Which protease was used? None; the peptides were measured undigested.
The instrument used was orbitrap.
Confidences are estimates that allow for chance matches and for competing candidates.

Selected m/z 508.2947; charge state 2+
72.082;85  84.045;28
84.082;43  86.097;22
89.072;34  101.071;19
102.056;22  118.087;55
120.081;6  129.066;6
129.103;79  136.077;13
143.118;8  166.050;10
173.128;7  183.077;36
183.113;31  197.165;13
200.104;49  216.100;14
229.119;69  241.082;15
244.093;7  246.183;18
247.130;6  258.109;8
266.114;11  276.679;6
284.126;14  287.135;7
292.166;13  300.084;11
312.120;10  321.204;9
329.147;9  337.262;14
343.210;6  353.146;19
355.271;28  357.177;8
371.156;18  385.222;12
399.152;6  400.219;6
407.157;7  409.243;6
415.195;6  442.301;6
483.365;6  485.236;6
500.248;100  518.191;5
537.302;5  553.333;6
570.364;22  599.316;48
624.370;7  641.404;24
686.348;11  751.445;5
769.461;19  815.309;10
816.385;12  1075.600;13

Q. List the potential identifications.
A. KLISQAQEV (confident)

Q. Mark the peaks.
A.
72.082  immonium V
84.045  immonium E-H2O
84.082  immonium K-NH3
86.097  immonium L/I
101.071  immonium Q
102.056  immonium E
118.087  y1
229.119  y2-H2O
247.130  y2
276.679  b5-H2O^2
287.135  int(SQA)
321.204  b6^2
329.147  int(AQE)
337.262  b3-H2O
355.271  b3
357.177  y3-H2O
400.219  int(ISQA)
415.195  int(SQAQ)
442.301  b4
553.333  b5-NH3
570.364  b5
624.370  b6-NH3
641.404  b6
751.445  b7-H2O
769.461  b7

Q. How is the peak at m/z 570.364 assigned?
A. The ion at m/z 570.364 is b5, corresponding to the first 5 residues (KLISQ), charge 1+.

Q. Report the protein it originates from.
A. Kinesin-like protein KIFC3 (KIFC3, Q9BVG8), residues 112 to 120.